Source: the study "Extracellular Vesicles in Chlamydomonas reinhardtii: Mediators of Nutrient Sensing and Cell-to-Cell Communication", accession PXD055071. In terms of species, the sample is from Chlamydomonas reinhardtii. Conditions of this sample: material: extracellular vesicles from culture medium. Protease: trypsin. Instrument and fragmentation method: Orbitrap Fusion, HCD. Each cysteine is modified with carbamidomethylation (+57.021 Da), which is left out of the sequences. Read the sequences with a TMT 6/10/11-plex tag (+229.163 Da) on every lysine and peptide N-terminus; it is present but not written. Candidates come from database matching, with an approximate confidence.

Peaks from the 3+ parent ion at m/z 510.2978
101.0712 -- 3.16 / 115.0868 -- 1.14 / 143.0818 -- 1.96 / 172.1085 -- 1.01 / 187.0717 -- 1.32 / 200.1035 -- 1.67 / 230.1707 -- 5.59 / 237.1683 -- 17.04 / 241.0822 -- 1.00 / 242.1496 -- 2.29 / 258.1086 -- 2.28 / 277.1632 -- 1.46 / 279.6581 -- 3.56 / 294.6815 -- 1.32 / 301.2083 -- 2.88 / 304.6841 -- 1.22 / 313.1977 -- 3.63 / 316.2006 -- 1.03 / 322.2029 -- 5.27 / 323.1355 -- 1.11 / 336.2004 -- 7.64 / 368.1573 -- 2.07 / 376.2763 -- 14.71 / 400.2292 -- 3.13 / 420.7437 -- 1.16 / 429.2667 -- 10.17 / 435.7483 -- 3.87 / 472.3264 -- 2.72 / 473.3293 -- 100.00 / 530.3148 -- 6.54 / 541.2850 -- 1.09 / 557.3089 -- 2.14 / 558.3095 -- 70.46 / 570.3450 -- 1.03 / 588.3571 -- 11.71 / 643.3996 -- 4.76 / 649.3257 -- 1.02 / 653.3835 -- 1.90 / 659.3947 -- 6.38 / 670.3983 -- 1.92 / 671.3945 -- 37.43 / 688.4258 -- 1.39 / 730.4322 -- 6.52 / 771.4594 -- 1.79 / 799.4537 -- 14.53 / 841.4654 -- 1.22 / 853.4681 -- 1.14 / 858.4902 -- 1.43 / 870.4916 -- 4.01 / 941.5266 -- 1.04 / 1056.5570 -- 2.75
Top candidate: AQEIQAADPK
Estimated probability: 99%
Other possibilities: none found
PTMs: only the fixed ones
Molecular formula: C61[13C]8H115N15[15N]2O21
Theoretical neutral mass: 1527.8663 Da
Bonds covered: 9 of 9
Protein match: Vta1/callose synthase N-terminal domain-containing protein (CHLRE_03g145227v5, A0A2K3DVA8)
Residues: 21-30
Organism: Chlamydomonas reinhardtii
Precursor neutral mass: 1527.872 Da
Peaks accounted for:
101.07  imm(Q)
115.09  internal-AA-CO
143.08  internal-AA
172.11  internal-QA-CO
187.07  internal-AD
200.10  internal-QA
230.17  intact tag
237.17  y2²⁺
242.15  internal-IQ
258.11  internal-QE
294.68  y3²⁺
301.21  b1
376.28  y1
420.74  y6-H2O²⁺
429.27  b2
473.33  y2
530.31  a3
541.29  b3-NH3
558.31  b3
570.35  y3-H2O
588.36  y3
643.40  a4
653.38  b4-H2O
659.39  y4
671.39  b4
730.43  y5
771.46  a5
799.45  b5
841.47  y6-NH3
853.47  b6-NH3
858.49  y6
870.49  b6
941.53  b7
1056.56  b8